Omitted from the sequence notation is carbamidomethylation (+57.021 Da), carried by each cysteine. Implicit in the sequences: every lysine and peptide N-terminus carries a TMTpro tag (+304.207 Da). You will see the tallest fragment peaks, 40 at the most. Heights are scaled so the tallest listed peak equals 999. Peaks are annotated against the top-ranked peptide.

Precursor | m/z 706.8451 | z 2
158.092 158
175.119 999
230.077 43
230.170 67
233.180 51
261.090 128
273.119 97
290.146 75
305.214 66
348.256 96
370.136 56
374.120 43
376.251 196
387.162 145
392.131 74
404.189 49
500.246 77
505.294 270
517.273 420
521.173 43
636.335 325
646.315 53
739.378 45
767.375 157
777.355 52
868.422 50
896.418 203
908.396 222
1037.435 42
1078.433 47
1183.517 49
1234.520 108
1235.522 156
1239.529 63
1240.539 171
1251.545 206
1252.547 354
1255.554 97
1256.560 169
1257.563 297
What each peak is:
175.119  y1
290.146  y2
404.189  y3
517.273  y4
646.315  y5
777.355  y6
908.396  y7
1037.435  y8
376.251  b1
505.294  b2
636.335  b3
767.375  b4
896.418  b5
158.092  y1-NH3
273.119  y2-NH3
387.162  y3-NH3
500.246  y4-NH3
348.256  a1
739.378  a4
868.422  a5
230.077  ND internal
261.090  EM internal
374.120  EMM-H2O internal
392.131  EMM internal
521.173  EMME internal
305.214  tag ion
Interpretation: AEMMELNDR
Probability: 99%
Intensity explained: 69%; Bond coverage: 8 of 8; Protein: Glial fibrillary acidic protein (Gfap, P47819); Measured neutral mass: 1411.676 Da; Order taken from the database: none

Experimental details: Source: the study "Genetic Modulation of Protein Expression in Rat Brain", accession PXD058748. Species sampled: Rattus norvegicus. Sample conditions: material: whole brain. The peptides come from proteins digested with trypsin. Tandem mass spectra were obtained on Orbitrap Fusion by means of HCD fragmentation.